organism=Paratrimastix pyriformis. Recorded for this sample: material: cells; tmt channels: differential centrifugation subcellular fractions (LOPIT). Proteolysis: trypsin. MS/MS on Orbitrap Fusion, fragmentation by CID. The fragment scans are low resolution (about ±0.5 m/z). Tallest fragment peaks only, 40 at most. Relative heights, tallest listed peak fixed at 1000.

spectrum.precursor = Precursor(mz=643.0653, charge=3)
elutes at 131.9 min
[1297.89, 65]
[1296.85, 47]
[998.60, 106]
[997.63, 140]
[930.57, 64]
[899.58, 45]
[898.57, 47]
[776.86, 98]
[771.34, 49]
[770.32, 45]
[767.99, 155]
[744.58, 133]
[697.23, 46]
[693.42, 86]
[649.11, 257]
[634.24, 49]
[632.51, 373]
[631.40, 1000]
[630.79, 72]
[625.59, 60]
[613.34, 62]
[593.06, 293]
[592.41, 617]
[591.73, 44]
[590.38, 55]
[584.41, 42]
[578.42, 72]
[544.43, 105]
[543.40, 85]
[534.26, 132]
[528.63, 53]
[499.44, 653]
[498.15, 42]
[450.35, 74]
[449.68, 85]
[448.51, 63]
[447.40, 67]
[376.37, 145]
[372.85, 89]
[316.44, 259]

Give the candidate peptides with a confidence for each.
(+229.16)-SLIVQQVWLPSAK(+229.16)
Probability correct: 0.99
Alternatives: -

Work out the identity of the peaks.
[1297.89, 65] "unknown"
[1296.85, 47] "b9"
[998.60, 106] "b7 isotope"
[997.63, 140] "b7"
[930.57, 64] "y6"
[899.58, 45] "unknown"
[898.57, 47] "b6"
[776.86, 98] "b12++"
[771.34, 49] "unknown"
[770.32, 45] "unknown"
[767.99, 155] "unknown"
[744.58, 133] "y5"
[697.23, 46] "unknown"
[693.42, 86] "unknown"
[649.11, 257] "b9++"
[634.24, 49] "unknown"
[632.51, 373] "y4 isotope"
[631.40, 1000] "y4"
[630.79, 72] "unknown"
[625.59, 60] "unknown"
[613.34, 62] "y4-H2O"
[593.06, 293] "unknown"
[592.41, 617] "b8++"
[591.73, 44] "unknown"
[590.38, 55] "unknown"
[584.41, 42] "unknown"
[578.42, 72] "unknown"
[544.43, 105] "unknown"
[543.40, 85] "b3"
[534.26, 132] "y3"
[528.63, 53] "unknown"
[499.44, 653] "b7++"
[498.15, 42] "unknown"
[450.35, 74] "unknown"
[449.68, 85] "b6++"
[448.51, 63] "unknown"
[447.40, 67] "y2"
[376.37, 145] "y1"
[372.85, 89] "y5++"
[316.44, 259] "y4++"

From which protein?
Importin alpha re-exporter (PAPYR_7911, A0ABQ8UGG4), residues 841 to 853.

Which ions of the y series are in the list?
y1, y2, y3, y4, y5 and y6.